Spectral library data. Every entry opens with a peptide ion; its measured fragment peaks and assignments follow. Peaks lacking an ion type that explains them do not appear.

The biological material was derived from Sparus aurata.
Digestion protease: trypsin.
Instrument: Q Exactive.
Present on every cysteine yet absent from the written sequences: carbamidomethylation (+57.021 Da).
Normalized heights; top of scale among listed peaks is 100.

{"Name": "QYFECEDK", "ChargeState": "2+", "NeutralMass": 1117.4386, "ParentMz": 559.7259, "ms2": [[84.045, 85, "E-18 immonium"], [84.081, 70, "K-17 immonium"], [88.039, 45, "D immonium"], [101.071, 100, "a1"], [102.055, 36, "E immonium"], [120.080, 74, "F immonium"], [129.102, 86, "y1-18"], [130.086, 30, "y1-17"], [136.075, 35, "Y immonium"], [147.112, 50, "y1"], [262.138, 16, "y2"], [274.117, 12, "b2-18"], [550.719, 19, "precursor-18(2+)"], [551.213, 27, "y4"], [680.251, 14, "y5"], [827.319, 16, "y6"]]}
Assignment confidence: high, 99%

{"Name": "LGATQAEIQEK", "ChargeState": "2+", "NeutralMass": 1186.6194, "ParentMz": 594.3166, "ms2": [[84.045, 12, "E-18 immonium"], [84.081, 22, "K-17 immonium"], [86.097, 100, "L/I immonium"], [101.071, 21, "Q immonium"], [102.055, 7, "E immonium"], [129.102, 22, "y1-18"], [130.086, 17, "y1-17"], [143.118, 20, "a2"], [145.097, 5, "internal AT-28"], [147.112, 22, "y1"], [155.081, 9, "internal AT-18"], [171.113, 62, "b2"], [173.092, 7, "internal AT"], [212.102, 12, "internal TQ-18"], [230.113, 13, "internal TQ"], [240.097, 4, "internal QE-18"], [242.150, 25, "b3"], [243.134, 9, "internal EI"], [258.108, 5, "internal QE"], [258.144, 13, "y2-18"], [276.155, 10, "y2"], [325.186, 10, "b4-18"], [343.196, 5, "b4"], [386.203, 10, "y3-18"], [387.186, 8, "y3-17"], [404.213, 12, "y3"], [414.215, 5, "y7-18(2+)"], [500.259, 4, "y9-18(2+)"], [517.297, 18, "y4"], [528.771, 4, "y10-18(2+)"], [646.338, 17, "y5"], [717.376, 37, "y6"], [827.425, 4, "y7-18"], [828.411, 14, "y7-17"], [845.435, 12, "y7"], [946.481, 12, "y8"], [1074.538, 7, "y10"]]}
Assignment confidence: high, 99%

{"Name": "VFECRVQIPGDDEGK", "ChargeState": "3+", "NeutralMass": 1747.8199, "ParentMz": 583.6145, "ms2": [[129.102, 30, "y1-18"], [130.086, 23, "y1-17"], [147.113, 30, "y1"], [204.134, 30, "y2"], [219.149, 52, "a2"], [247.144, 15, "b2"], [333.177, 16, "y3"], [385.134, 22, "internal PGDD"], [687.326, 20, "y12(2+)"], [699.295, 19, "y7-18"], [717.303, 100, "y7"], [919.445, 36, "b7"], [1748.817, 16, "precursor"]]}
Assignment confidence: high, 99%